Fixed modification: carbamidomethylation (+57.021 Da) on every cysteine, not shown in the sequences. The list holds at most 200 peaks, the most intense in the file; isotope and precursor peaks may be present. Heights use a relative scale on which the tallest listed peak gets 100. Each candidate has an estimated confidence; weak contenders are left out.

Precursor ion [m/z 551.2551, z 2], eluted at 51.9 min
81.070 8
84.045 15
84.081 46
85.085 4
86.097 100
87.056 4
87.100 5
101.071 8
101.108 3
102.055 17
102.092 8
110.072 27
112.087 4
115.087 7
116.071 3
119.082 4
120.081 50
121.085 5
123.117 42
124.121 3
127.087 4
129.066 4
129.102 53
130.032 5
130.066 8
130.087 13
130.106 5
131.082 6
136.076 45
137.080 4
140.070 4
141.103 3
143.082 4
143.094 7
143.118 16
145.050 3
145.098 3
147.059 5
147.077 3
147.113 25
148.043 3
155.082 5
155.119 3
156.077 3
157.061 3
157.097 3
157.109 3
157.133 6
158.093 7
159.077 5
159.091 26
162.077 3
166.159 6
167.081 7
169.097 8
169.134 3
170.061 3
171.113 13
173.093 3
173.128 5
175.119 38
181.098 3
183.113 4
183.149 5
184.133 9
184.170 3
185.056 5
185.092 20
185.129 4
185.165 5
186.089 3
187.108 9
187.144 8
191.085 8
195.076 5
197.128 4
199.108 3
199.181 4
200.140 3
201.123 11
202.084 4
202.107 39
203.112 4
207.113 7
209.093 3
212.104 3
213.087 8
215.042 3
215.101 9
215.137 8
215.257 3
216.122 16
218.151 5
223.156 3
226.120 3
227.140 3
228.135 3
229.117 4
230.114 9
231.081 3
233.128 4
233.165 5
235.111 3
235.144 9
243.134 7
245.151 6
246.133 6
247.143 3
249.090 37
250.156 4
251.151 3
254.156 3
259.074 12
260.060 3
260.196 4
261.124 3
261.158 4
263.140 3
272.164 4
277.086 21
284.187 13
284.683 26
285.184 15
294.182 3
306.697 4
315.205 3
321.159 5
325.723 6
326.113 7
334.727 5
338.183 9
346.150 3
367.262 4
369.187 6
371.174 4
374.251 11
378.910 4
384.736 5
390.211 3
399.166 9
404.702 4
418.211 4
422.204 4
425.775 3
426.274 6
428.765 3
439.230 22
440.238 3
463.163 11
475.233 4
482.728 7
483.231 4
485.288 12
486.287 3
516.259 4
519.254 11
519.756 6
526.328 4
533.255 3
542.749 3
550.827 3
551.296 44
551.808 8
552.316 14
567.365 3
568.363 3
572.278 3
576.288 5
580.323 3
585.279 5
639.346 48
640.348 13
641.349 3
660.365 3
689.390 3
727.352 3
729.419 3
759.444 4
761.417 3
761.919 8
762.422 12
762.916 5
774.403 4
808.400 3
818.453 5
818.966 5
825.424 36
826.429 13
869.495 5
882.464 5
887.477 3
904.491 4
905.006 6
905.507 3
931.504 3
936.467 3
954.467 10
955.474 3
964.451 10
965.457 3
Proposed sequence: M[Oxidation]EWSITYR
ID confidence: 0.99
Modified residues: oxidation on M1
Elemental formula: C49H72N12O15S
Precursor error: -0.4 ppm
Bond coverage: 6 of 7
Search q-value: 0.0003
Source protein: ACT domain-containing protein (Esi_0019_0004, D8LH40)
Protein positions: 128-135
Measured neutral mass: 1100.496 Da
Interpreted peaks:
175.119: y1
338.183: y2
439.230: y3
639.346: y5
825.424: y6
954.467: y7
277.086: b2
463.163: b3
157.109: y1-H2O
158.093: y1-NH3
321.159: y2-NH3
422.204: y3-NH3
808.400: y6-NH3
404.702: y6-NH3++
213.087: b2-CH4SO
259.074: b2-H2O
399.166: b3-CH4SO
249.090: a2
519.254: precursor-CH4SO++
84.045: E-H2O immonium
86.097: L/I immonium
102.055: E immonium
112.087: R-NH3 immonium
136.076: Y immonium
159.091: W immonium
87.100: L/I immonium 13C
137.080: Y immonium 13C
519.756: precursor-CH4SO++ 13C
640.348: y5 13C
641.349: y5 13C2
826.429: y6 13C
955.474: y7 13C

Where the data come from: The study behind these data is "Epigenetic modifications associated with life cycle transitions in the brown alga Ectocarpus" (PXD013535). Material from Ectocarpus siliculosus was analysed. Recorded for this sample: strain: Ec32; material: histones from isolated nuclei; extract: acid-extracted histones, SDS-PAGE gel band, protease digest. The protease here was trypsin. Instrument: Q Exactive HF-X; fragmentation: HCD.